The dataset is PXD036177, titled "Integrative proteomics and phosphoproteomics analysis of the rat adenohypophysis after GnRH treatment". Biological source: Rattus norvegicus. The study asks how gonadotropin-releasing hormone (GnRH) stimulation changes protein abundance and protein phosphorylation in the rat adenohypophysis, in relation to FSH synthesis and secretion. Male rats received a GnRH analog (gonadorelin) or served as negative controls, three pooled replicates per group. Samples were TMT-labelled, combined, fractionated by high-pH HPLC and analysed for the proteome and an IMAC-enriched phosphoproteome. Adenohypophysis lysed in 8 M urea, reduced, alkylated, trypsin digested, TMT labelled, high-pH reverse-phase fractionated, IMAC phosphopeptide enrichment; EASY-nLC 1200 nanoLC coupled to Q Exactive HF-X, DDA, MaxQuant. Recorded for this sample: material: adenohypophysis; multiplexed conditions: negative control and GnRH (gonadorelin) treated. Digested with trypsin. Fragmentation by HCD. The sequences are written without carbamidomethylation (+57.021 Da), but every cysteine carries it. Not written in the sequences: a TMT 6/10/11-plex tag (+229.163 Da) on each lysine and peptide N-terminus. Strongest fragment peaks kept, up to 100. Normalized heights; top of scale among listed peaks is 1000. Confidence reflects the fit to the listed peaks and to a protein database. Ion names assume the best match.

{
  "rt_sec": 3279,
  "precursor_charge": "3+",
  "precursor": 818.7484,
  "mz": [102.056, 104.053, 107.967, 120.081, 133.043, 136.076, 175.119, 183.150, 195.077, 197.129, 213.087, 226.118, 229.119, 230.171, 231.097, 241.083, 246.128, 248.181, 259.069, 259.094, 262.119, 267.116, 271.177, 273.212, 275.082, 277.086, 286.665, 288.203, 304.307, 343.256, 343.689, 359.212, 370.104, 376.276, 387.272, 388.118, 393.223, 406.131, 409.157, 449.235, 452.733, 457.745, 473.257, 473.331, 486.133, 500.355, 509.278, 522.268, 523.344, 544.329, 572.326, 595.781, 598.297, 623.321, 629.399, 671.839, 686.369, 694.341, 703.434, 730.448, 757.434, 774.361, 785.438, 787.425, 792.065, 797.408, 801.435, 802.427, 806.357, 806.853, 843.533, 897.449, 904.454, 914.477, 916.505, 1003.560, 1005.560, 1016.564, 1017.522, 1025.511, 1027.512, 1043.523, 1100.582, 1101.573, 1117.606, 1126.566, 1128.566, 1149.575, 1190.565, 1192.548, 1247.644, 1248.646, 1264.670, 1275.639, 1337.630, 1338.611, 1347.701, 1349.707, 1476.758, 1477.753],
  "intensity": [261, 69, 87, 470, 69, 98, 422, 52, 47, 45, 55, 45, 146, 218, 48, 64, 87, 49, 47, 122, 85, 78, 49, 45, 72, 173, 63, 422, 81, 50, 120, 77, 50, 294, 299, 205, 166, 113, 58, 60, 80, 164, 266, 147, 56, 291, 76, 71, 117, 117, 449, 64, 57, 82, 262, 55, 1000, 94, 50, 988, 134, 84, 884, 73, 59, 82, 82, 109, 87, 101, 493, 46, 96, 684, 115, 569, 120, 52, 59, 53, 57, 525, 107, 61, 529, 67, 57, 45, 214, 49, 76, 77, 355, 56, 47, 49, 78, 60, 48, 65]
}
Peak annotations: y1 +R = 175.119; y2 +L = 288.203; y3 +V = 387.272; y4 +L = 500.355; y5 +E = 629.399; y6 +T = 730.448; y7 +I = 843.533; y8 +C = 1003.560; y9 +N = 1117.606; y10 +F = 1264.670; b1 +E = 359.212; b2 +N = 473.257; b3 +V = 572.326; b4 +N = 686.369; b5 +V = 785.438; b6 +E = 914.477; b7 +E = 1043.523; b8 +M(ox) = 1190.565; b9 +F = 1337.630; y2-NH3 = 271.177; y9-NH3 = 1100.582; y10-NH3 = 1247.644; y12-CH4SO = 1476.758; b6-NH3 = 897.449; b7-H2O = 1025.511; b8-CH4SO = 1126.566; a3 = 544.329; prec-CH4SO^3 = 797.408; int TE-H2O = 213.087; int VE = 229.119; int TE = 231.097; int EE-H2O = 241.083; int EE = 259.094; int FN = 262.119; int NC = 275.082; int EM(ox) = 277.086; int EEM(ox)-H2O = 388.118; int EEM(ox) = 406.131; int M(ox)FN = 409.157; Imm-E = 102.056; Imm-M = 104.053; Imm-F = 120.081; Imm-C(cam) = 133.043; whole tag = 230.171; y10-NH3 isotope = 1248.646; y12-CH4SO isotope = 1477.753
Rank 1: ENVNVEEM(ox)FNCITELVLR, 99%
Modifications: oxidation on M8
Elemental formula: C102[13C]4H173N26[15N]O35S2
Monoisotopic mass: 2453.2133 Da
Error: +4.1 ppm
Bonds covered: 17 of 17
Species: Rattus norvegicus